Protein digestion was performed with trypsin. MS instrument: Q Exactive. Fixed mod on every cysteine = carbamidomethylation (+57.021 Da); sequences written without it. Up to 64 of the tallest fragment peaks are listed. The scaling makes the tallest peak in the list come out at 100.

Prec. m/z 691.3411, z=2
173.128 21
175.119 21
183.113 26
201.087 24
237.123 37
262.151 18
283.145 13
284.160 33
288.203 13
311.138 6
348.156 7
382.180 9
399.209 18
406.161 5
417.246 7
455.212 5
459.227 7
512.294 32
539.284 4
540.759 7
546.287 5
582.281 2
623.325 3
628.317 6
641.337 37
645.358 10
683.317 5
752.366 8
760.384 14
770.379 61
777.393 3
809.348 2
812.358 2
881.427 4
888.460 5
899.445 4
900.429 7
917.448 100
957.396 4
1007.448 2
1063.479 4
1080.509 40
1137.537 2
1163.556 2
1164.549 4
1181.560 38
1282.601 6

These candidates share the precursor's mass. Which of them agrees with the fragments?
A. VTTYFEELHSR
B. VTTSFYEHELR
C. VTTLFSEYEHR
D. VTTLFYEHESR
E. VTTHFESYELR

A; VTTYFEELHSR. For the b and y ions, the match counts are 12 for A, 7 for B, 5 for C, 6 for D and 7 for E.

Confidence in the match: very strong
Assignments: a2 = 173.13 | y1 = 175.12 | b2-H2O = 183.11 | y2 = 262.15 | int YF-CO = 283.15 | b3-H2O = 284.16 | int YF = 311.14 | y3-NH3 = 382.18 | y3 = 399.21 | int FEE = 406.16 | y7++ = 459.23 | y4 = 512.29 | y8++ = 540.76 | y9-H2O++ = 582.28 | y5-H2O = 623.33 | y5 = 641.34 | y6-H2O = 752.37 | y6 = 770.38 | y7-H2O = 899.45 | y7-NH3 = 900.43 | y7 = 917.45 | y8-NH3 = 1063.48 | y8 = 1080.51 | y9-H2O = 1163.56 | y9 = 1181.56 | y10 = 1282.60